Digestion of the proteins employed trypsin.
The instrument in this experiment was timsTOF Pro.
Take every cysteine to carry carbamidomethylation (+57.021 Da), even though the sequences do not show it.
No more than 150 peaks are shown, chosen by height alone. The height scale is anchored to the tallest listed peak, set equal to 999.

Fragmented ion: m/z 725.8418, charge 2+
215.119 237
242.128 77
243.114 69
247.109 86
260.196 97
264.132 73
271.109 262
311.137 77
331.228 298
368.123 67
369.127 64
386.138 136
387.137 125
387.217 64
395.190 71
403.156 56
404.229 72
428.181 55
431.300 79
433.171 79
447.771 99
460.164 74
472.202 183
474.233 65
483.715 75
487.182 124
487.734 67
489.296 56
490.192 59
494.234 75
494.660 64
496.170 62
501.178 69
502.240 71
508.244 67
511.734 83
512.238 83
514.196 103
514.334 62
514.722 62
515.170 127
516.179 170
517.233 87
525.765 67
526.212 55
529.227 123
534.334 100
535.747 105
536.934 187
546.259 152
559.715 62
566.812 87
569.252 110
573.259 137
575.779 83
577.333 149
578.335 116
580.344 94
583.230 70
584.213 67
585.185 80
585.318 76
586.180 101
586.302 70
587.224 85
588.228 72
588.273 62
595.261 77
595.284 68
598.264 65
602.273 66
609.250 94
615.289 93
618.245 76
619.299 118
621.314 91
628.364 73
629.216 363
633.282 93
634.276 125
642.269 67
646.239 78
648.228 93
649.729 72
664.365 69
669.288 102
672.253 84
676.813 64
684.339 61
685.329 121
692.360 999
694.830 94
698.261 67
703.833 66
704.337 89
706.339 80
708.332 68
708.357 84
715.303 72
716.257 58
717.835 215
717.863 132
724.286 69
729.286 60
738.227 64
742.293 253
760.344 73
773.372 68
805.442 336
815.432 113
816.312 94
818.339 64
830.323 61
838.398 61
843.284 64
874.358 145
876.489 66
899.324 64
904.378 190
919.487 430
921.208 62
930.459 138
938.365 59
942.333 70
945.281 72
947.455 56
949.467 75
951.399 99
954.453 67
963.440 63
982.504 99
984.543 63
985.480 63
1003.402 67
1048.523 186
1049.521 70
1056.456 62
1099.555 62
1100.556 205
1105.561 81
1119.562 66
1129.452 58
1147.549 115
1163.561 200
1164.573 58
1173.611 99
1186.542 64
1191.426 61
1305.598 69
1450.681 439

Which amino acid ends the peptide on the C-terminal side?
Residue: lysine (K).

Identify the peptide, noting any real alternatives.
WTDENIDM[Oxidation]VALK (confidence 99%)

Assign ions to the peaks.
260.196 y2; 331.228 y3; 577.333 y5; 692.360 y6; 805.442 y7; 919.487 y8; 1048.523 y9; 1163.561 y10; 403.156 b3; 646.239 b5; 874.358 b7; 628.364 y6-CH4SO; 1099.555 y10-CH4SO; 514.196 b4-H2O; 629.216 b5-NH3; 742.293 b6-NH3; 1056.456 b9-CH4SO; 618.245 a5; 1450.681 precursor; 433.171 int. DM[Oxidation]VA; 460.164 int. TDEN; 472.202 int. DENI; 490.192 int. NIDM[Oxidation]; 578.335 y5 13C; 1049.521 y9 13C; 1164.573 y10 13C

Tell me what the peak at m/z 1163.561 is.
m/z 1163.561: y10, the last 10 residues (DENIDMVALK), charge 1+.

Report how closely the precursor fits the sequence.
With a calculated m/z of 725.8478, the error comes to -8.2 ppm.

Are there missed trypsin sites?
Missed cleavages: none.